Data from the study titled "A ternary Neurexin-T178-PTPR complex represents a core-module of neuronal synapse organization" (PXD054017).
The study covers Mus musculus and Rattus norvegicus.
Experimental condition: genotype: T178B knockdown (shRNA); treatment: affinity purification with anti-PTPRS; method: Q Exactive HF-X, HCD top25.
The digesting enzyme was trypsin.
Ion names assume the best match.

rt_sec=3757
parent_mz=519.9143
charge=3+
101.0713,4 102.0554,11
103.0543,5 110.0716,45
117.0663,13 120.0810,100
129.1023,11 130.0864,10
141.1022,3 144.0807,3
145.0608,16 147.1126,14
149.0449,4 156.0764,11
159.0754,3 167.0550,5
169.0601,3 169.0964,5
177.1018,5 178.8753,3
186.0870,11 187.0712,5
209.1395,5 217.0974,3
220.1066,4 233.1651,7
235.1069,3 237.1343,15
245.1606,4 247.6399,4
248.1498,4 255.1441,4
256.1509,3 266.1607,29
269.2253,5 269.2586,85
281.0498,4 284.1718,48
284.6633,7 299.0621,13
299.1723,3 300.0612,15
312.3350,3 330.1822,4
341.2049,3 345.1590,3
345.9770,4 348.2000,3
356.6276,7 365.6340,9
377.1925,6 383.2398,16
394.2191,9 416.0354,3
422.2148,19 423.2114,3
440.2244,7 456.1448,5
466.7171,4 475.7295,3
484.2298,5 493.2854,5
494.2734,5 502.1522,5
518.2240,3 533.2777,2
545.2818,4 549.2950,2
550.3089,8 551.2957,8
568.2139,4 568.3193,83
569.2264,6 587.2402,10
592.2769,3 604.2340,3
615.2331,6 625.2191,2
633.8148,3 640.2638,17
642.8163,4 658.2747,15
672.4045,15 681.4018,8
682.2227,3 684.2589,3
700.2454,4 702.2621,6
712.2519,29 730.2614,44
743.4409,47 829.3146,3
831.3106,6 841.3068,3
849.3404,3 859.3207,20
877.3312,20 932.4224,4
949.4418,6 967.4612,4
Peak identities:
| m/z | ion |
|---|---|
| 147.1126 | y1 +K |
| 284.1718 | y2 +H |
| 383.2398 | y3 +V |
| 256.1509 | y4++ +Q |
| 568.3193 | y5 +G |
| 284.6633 | y5++ |
| 681.4018 | y6 +I |
| 341.2049 | y6++ |
| 967.4612 | y8 +D[Cation:Al]F |
| 484.2298 | y8++ |
| 642.8163 | y11++ +GFI |
| 145.0608 | b2 +SG |
| 730.2614 | b7 |
| 877.3312 | b8 +F |
| 129.1023 | y1-H2O |
| 130.0864 | y1-NH3 |
| 266.1607 | y2-H2O |
| 493.2854 | y4-H2O |
| 494.2734 | y4-NH3 |
| 247.6399 | y4-NH3++ |
| 551.2957 | y5-NH3 |
| 949.4418 | y8-H2O |
| 633.8148 | y11-H2O++ |
| 712.2519 | b7-H2O |
| 859.3207 | b8-H2O |
| 117.0663 | a2 |
| 702.2621 | a7 |
| 849.3404 | a8 |
| 159.0754 | internal GE-CO |
| 169.0601 | internal GE-H2O |
| 186.0870 | internal GQ |
| 187.0712 | internal GE |
| 209.1395 | internal VH-CO |
| 237.1343 | internal VH |
| 299.1723 | internal IGQ |
| 422.2148 | internal GQVH |
| 101.0713 | Q immonium |
| 102.0554 | E immonium |
| 110.0716 | H immonium |
| 120.0810 | F immonium |
Proposed peptide: SGEGFIDFIGQVHK + an aluminium ion in place of three protons (+23.958 Da) (site open), probability 90%
Precursor neutral mass: 1556.721 Da